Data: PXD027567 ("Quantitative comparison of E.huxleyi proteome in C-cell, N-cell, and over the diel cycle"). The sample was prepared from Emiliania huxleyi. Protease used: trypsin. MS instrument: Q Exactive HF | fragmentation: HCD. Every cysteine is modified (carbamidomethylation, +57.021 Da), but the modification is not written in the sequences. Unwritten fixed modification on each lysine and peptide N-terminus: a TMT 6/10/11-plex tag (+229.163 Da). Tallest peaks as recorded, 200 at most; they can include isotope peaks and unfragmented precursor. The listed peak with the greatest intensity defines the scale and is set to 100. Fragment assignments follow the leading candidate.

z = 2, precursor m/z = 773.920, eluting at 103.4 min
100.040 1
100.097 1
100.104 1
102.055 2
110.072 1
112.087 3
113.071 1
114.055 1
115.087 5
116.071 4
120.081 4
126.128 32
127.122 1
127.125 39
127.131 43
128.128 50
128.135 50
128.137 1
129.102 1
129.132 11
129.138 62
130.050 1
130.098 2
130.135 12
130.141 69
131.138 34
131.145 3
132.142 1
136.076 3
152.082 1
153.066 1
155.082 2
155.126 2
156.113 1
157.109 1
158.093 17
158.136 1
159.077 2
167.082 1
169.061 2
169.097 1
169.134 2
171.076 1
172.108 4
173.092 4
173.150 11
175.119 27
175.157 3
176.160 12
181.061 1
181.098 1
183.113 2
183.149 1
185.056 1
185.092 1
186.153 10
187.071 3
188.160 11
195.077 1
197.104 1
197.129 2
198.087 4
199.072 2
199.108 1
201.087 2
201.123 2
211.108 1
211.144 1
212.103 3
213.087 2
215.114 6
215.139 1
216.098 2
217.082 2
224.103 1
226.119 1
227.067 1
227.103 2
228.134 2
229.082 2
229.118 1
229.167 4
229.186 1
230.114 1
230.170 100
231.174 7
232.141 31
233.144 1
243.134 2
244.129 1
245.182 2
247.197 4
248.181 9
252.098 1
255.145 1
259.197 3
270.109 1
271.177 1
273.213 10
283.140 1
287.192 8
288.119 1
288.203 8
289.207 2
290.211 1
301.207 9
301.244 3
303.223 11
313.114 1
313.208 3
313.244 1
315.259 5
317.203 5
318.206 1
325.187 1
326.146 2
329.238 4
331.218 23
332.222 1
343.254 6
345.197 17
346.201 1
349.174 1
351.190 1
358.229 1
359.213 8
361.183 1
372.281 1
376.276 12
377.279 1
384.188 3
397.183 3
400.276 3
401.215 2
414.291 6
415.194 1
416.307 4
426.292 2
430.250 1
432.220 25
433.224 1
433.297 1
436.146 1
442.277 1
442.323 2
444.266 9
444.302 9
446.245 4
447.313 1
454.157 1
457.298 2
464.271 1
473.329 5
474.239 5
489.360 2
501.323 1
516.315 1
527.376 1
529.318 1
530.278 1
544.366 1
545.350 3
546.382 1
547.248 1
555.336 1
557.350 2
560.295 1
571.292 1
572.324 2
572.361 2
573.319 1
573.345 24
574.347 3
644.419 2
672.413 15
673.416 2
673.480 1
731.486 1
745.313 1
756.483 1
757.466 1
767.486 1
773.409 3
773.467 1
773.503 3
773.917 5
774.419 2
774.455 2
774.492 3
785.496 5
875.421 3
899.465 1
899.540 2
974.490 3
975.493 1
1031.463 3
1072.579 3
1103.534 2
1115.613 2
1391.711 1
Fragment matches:
175.119,y1
232.141,y2
361.183,y3
432.220,y4
547.248,y5
875.421,y8
974.490,y9
1103.534,y10
331.218,b1
444.302,b2
573.345,b3
672.413,b4
785.496,b5
899.540,b6
1115.613,b8
157.109,y1-H2O
158.093,y1-NH3
215.114,y2-NH3
415.194,y4-NH3
745.313,y7-NH3
426.292,b2-H2O
555.336,b3-H2O
767.486,b5-H2O
303.223,a1
416.307,a2
545.350,a3
644.419,a4
773.917,p++
270.109,TDA-H2O internal
288.119,TDA internal
102.055,imm. E
112.087,imm. R-NH3
230.170,tag ion
126.128,reporter
127.122,reporter
127.125,reporter
127.131,reporter
128.128,reporter
128.135,reporter
128.137,reporter
129.132,reporter
129.138,reporter
130.135,reporter
130.141,reporter
131.138,reporter
131.145,reporter
132.142,reporter iso1
231.174,tag ion iso1
233.144,y2 iso1
332.222,b1 iso1
433.224,y4 iso1
574.347,b3 iso1
673.416,b4 iso1
774.419,p++ iso1
975.493,y9 iso1
Peptide matches:
  TIEVLNTDAEGR (0.99)
Chemical formula: C62[13C]4H112N17[15N]O24; Calculated monoisotopic mass: 1545.8201 Da; Neutral mass: 1545.825 Da